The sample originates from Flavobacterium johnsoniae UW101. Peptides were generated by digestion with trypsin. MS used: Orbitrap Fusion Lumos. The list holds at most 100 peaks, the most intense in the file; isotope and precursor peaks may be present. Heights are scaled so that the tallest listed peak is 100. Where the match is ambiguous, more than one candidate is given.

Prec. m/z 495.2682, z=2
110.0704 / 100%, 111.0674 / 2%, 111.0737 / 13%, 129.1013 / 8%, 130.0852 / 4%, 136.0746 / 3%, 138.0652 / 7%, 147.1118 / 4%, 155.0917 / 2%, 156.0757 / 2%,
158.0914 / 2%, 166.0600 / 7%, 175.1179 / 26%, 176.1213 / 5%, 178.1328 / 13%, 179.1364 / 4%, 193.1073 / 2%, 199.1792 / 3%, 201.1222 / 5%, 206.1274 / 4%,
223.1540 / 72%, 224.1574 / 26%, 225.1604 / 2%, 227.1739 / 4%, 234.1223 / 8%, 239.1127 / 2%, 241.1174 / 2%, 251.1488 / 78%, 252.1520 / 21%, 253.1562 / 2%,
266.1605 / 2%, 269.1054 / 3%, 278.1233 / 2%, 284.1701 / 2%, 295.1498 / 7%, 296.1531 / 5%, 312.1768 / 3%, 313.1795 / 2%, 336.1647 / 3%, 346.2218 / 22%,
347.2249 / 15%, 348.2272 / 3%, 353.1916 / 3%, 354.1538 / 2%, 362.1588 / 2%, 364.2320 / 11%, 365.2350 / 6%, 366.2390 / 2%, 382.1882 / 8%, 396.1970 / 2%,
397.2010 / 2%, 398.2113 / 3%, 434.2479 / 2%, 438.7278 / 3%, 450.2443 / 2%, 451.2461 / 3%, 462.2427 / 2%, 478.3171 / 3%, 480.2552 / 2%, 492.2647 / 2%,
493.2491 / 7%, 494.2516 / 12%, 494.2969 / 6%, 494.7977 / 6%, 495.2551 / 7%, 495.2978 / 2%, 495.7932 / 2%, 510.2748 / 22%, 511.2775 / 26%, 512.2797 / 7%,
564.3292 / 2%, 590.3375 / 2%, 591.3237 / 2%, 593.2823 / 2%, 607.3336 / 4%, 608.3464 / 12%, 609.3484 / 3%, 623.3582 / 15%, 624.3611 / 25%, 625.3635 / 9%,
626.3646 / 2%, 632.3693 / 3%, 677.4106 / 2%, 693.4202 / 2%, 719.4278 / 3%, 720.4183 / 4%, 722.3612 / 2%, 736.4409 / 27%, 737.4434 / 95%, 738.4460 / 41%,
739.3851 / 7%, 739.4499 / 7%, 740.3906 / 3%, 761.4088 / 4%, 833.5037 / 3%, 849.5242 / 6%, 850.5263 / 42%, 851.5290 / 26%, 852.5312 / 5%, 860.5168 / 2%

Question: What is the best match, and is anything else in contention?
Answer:
1) LHMPLNHK	secure

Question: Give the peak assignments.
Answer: H immonium 110.0704 | b2 251.1488 | a2 223.1540 | a2 M+1 224.1574 | b2 M+1 252.1520 | H immonium M+1 111.0737 | y5 608.3464 | b3 382.1882 | y1-H2O 129.1013 | y6 739.3851 | y1 147.1118 | y1-NH3 130.0852 | y5 M+1 609.3484 | y6 M+1 740.3906 | y7^2 438.7278 | y3 398.2113 | y6-NH3 722.3612 | a2 M+2 225.1604 | y2 284.1701 | b2 M+2 253.1562 | y5-NH3 591.3237 | y2-H2O 266.1605 | PLNH internal 462.2427

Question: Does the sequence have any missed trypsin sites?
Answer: None.

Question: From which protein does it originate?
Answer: Polynucleotide adenylyltransferase/metal dependent phosphohydrolase (Fjoh_4906, A5FA68), residues 343 to 350.

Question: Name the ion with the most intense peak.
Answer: m/z 110.0704 is identified as H immonium, representing the immonium ion of histidine.

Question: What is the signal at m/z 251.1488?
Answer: m/z 251.1488 is b2: the first 2 residues (LH), charge 1+.